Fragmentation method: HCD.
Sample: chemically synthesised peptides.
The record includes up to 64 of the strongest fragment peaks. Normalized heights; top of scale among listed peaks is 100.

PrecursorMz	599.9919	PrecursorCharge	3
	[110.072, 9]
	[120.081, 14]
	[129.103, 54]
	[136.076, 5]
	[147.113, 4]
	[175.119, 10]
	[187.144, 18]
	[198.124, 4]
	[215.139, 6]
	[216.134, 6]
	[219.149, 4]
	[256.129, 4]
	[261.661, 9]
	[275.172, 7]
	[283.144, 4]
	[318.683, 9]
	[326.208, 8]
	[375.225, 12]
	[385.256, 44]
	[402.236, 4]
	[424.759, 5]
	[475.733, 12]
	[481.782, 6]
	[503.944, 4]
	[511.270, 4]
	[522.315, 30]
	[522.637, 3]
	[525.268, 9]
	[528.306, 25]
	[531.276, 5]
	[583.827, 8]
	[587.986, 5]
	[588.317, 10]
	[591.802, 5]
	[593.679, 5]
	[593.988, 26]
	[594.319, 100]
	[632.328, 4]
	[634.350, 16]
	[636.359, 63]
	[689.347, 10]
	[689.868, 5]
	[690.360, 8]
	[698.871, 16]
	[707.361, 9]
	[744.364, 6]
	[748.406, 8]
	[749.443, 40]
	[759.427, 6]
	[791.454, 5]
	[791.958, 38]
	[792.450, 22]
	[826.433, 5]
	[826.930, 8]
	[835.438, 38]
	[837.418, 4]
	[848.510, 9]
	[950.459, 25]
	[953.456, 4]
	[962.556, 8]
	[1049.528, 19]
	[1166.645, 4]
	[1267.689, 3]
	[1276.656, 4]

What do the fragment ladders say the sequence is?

Charge 3+ and m/z 599.9919 put the neutral mass of the precursor at 1796.954 Da.

From a start of water plus a proton (19.018), the y ions read from the C-terminal end:
y1 175.119: +156.101 = R
y3 385.256: +210.137 = a mass that would fit L/I + P
y4 522.315: +137.059 = H
y5 636.359: +114.044 = N
y6 749.443: +113.084 = L/I
y7 848.510: +99.067 = V
y8 962.556: +114.046 = N
y10 1166.645: +204.089 = a mass that would fit F + G
y11 1267.689: +101.044 = T
Gap between the last y ion and the whole peptide (MH+): 530.27 = a gap of unknown composition

The b ions, taken from the N-terminus, build up from a proton (1.007):
b2 216.134: +215.127 = a mass that would fit K + S
b4 402.236: +186.102 = a mass that would fit S + V
b5 531.276: +129.040 = E
b6 632.328: +101.052 = T
b7 689.347: +57.019 = G
b9 950.459: +261.112 = a mass that would fit F + N
b10 1049.528: +99.069 = V
b12 1276.656: +227.128 = a mass that would fit A + R, or L/I + N, or Q + V

From b 689.347, y 962.556 and the neutral mass: 147.07 = F

Putting the steps together: [215.127][186.102]ETGFNVLNH[210.137]R. This is not a full sequence. I and L are not distinguished.

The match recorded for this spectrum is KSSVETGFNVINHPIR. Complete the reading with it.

- KS: calculated 215.127, observed 215.127
- SV: calculated 186.100, observed 186.102
- PI: calculated 210.137, observed 210.137
The whole peptide comes to 1796.953 Da, against 1796.954 measured.

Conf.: secure
Matched peaks: imm H at 110.072 | imm F at 120.081 | y1 at 175.119 | b2-H2O at 198.124 | b2 at 216.134 | y4^2 at 261.661 | a3 at 275.172 | y5^2 at 318.683 | y6^2 at 375.225 | y3 at 385.256 | b4 at 402.236 | y7^2 at 424.759 | b9^2 at 475.733 | y8^2 at 481.782 | y4 at 522.315 | b10^2 at 525.268 | b5 at 531.276 | y10^2 at 583.827 | p-H2O^3 at 593.988 | p-NH3^3 at 594.319 | b6 at 632.328 | y11^2 at 634.350 | y5 at 636.359 | b7 at 689.347 | y12-H2O^2 at 689.868 | y12-NH3^2 at 690.360 | y12^2 at 698.871 | b13^2 at 707.361 | y13^2 at 748.406 | y6 at 749.443 | y15-H2O^2 at 826.433 | y15-NH3^2 at 826.930 | y15^2 at 835.438 | y7 at 848.510 | b9 at 950.459 | y8 at 962.556 | b10 at 1049.528 | y10 at 1166.645 | y11 at 1267.689 | b12 at 1276.656